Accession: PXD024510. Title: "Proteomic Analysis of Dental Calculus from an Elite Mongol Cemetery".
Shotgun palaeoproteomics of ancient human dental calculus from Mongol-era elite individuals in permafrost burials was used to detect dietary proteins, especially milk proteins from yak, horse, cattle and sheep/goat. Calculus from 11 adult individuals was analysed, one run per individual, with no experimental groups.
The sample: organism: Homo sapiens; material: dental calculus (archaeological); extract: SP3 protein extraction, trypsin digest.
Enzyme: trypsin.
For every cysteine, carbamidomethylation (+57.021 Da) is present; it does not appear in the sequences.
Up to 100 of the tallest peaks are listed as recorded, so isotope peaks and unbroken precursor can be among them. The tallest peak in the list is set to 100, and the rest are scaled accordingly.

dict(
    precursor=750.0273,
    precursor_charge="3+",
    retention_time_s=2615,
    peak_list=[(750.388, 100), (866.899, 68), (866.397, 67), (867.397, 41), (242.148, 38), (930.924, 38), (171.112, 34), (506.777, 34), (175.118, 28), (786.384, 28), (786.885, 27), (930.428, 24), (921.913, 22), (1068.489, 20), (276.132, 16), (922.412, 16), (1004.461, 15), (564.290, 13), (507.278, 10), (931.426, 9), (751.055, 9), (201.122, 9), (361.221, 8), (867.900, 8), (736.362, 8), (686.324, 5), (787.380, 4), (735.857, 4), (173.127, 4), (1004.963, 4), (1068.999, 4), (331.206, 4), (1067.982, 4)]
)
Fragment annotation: 175.118 -> y(1) +R; 331.206 -> y(3) +GV; 506.777 -> y(9)++; 564.290 -> y(10)++ +D; 686.324 -> y(12)++ +ED; 735.857 -> y(13)++ +V; 786.384 -> y(14)++ +T; 866.397 -> y(15)++ +C; 930.428 -> y(16)++ +Q; 1067.982 -> y(19)++ +GAF; 171.112 -> b(2) +LG; 242.148 -> b(3) +A; 921.913 -> y(16)-NH3++; 173.127 -> int. TV-CO; 201.122 -> int. TV; 276.132 -> int. FQ; 507.278 -> y(9)++ M+1; 786.885 -> y(14)++ M+1; 787.380 -> y(14)++ M+2; 866.899 -> y(15)++ M+1; 867.397 -> y(15)++ M+2; 867.900 -> y(15)++ M+3; 922.412 -> y(16)-NH3++ M+1; 930.924 -> y(16)++ M+1; 931.426 -> y(16)++ M+2
Leading candidate: LGAFQCTVEDDERGPIEGVR (near certain)
Modifications: only the fixed ones; Chemical formula: C94H150N28O34S; Monoisotopic mass: 2247.0590 Da; Precursor error: +0.5 ppm; Neutral mass: 2247.060 Da; Order not shown by the fragments: E9-D10, E12-E17, G18-V19